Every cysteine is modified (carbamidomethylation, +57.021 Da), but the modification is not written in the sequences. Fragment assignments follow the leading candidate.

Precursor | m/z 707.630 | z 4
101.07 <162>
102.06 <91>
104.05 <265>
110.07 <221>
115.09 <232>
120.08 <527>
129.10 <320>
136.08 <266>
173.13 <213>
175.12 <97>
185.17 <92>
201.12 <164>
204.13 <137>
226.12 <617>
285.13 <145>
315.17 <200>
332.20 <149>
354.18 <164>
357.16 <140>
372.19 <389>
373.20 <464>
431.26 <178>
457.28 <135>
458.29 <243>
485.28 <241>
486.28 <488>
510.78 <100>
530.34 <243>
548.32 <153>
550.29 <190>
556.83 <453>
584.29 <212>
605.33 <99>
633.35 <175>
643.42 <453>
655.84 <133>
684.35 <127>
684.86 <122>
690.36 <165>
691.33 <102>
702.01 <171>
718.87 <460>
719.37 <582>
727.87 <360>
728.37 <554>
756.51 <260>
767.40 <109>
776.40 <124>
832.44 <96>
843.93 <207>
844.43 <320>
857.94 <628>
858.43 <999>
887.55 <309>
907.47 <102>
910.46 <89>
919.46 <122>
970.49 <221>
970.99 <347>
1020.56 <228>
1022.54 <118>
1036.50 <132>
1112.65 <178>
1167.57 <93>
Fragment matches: 204.13 = y2 +GK | 332.20 = y3 +Q | 431.26 = y4 +V | 530.34 = y5 +V | 643.42 = y6 +I | 756.51 = y7 +I | 887.55 = y8 +M | 1112.65 = y10 +PQ | 556.83 = y10^2+ | 485.28 = b4 | 907.47 = b8 | 1020.56 = b9 +L | 510.78 = b9^2+ | 684.35 = b12^2+ +PSY | 727.87 = b13^2+ +S | 776.40 = b14^2+ +P | 857.94 = b15^2+ +Y | 970.49 = b17^2+ +PQ | 832.44 = b22^3+ | 129.10 = y1-H2O | 315.17 = y3-NH3 | 548.32 = y10-NH3^2+ | 718.87 = b13-H2O^2+ | 719.37 = b13-NH3^2+ | 767.40 = b14-H2O^2+ | 226.12 = internal PQ | 357.16 = internal PQM | 457.28 = internal MIIV | 101.07 = imm Q | 104.05 = imm M | 110.07 = imm H | 136.08 = imm Y | 728.37 = b13^2+ iso1 | 858.43 = b15^2+ iso1 | 970.99 = b17^2+ iso1
Best match: TLNRN[Deamidated]GLHLPSYSPYPQMIIVVQGK picked at isotope +1 (prob. 0.90)
Mods: deamidation on N5; Elemental formula: C128H204N34O36S; Calculated monoisotopic mass: 2825.4898 Da; Cleavages seen: 14 of 24

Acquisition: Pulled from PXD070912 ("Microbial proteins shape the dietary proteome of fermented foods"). The digest was prepared with trypsin. Instrument: Orbitrap Exploris 480, HCD.